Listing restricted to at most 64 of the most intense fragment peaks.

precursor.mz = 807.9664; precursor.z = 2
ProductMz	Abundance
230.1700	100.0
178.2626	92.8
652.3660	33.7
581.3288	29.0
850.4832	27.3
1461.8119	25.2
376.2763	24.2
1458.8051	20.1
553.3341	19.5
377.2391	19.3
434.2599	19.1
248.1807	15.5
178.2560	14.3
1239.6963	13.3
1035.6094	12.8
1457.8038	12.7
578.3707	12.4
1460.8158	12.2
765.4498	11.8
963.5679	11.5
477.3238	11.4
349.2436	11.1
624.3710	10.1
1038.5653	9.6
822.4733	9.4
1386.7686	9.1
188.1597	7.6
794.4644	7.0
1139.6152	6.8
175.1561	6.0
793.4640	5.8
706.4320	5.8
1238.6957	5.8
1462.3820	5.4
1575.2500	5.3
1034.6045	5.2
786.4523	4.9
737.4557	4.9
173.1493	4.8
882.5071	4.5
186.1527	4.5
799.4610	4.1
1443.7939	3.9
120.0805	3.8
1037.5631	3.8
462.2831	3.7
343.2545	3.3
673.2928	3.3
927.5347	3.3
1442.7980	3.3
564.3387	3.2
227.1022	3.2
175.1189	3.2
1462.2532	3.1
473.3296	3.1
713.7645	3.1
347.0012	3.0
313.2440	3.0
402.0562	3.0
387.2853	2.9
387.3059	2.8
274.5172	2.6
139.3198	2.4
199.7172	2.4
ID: [TMT6plex]-FGFAIGSQTTK[TMT6plex] (confident)
Modified residues: a TMT 6/10/11-plex tag on the N-terminus and a TMT 6/10/11-plex tag on K11
Explained intensity: 52%
Measured neutral mass: 1613.918 Da
Residues the ladder does not order: none
Ions assigned: tag ion (230.1700), b4 (652.3660), b3 (581.3288), y6 (850.4832), y1 (376.2763), a3 (553.3341), b1 (377.2391), b2 (434.2599), y3 (578.3707), b5 (765.4498), y7 (963.5679), y2 (477.3238), a1 (349.2436), a4 (624.3710), b6 (822.4733), y5 (793.4640), y4 (706.4320), y10 (1238.6957), y8 (1034.6045), a5 (737.4557), parent-NH3++ (799.4610), immonium F (120.0805), b8 (1037.5631)

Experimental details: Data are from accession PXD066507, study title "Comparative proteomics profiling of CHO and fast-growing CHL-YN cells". Organism(s): Cricetulus griseus. The sample: tmt channels: CHO-K1-IgG cells, CHL-YN-IgG cells, lung tissue (triplicates); fraction: 23. The peptides come from proteins digested with trypsin. The mass spectrometer used was Orbitrap Fusion Lumos, with HCD as the fragmentation method.